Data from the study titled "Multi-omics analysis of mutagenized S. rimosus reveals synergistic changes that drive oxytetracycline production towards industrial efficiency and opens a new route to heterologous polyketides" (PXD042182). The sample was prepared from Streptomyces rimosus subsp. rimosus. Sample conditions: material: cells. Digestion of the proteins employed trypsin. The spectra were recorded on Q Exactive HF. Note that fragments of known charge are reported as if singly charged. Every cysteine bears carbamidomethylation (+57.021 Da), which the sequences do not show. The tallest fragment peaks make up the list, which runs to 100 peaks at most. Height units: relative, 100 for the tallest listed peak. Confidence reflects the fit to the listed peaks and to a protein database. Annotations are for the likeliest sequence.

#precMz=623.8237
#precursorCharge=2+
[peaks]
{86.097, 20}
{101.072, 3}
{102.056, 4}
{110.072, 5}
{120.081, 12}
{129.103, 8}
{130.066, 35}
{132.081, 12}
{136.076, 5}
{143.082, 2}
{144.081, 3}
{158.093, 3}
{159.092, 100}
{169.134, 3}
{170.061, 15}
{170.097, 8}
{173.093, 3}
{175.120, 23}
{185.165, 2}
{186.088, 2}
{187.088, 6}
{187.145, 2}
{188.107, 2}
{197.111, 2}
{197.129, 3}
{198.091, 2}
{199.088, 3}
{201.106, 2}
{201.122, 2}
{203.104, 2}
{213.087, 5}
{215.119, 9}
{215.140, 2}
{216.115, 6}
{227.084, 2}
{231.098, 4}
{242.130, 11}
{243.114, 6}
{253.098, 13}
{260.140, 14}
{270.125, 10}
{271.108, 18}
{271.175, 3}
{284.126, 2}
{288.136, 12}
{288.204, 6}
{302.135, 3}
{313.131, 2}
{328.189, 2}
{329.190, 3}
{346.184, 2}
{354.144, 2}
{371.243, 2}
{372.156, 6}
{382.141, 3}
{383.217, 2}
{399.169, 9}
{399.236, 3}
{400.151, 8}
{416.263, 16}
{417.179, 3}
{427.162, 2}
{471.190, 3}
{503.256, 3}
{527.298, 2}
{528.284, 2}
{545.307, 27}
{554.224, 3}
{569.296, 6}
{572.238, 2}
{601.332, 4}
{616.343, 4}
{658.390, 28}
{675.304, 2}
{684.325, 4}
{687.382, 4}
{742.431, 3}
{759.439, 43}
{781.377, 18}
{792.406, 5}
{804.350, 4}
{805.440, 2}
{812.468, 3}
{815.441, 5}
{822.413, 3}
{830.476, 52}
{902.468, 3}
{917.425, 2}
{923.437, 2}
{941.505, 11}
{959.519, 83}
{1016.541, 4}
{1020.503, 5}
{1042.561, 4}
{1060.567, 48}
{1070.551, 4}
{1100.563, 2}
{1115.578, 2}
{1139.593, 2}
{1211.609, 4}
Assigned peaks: 175.12 (y1) | 288.20 (y2) | 416.26 (y3) | 545.31 (y4) | 658.39 (y5) | 759.44 (y6) | 830.48 (y7) | 959.52 (y8) | 1060.57 (y9) | 288.14 (b2) | 417.18 (b3) | 158.09 (y1-NH3) | 271.18 (y2-NH3) | 399.24 (y3-NH3) | 527.30 (y4-H2O) | 528.28 (y4-NH3) | 812.47 (y7-H2O) | 941.51 (y8-H2O) | 1042.56 (y9-H2O) | 270.13 (b2-H2O) | 399.17 (b3-H2O) | 260.14 (a2) | 173.09 (int AT) | 187.15 (int TL-CO) | 197.13 (int TL-H2O) | 203.10 (int TE-CO) | 213.09 (int TE-H2O) | 215.14 (int TL) | 231.10 (int TE) | 284.13 (int TEA-H2O) | 302.14 (int TEA) | 86.10 (L/I immonium) | 101.07 (Q immonium) | 102.06 (E immonium) | 159.09 (W immonium)
Leading candidate: WTEATLEQLR (prob. 99%)
Chemical formula: C55H87N15O18
Error: -2.0 ppm
Share of listed intensity explained: 63%
Bonds covered: 9 of 9
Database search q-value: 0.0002
Measured neutral mass: 1245.633 Da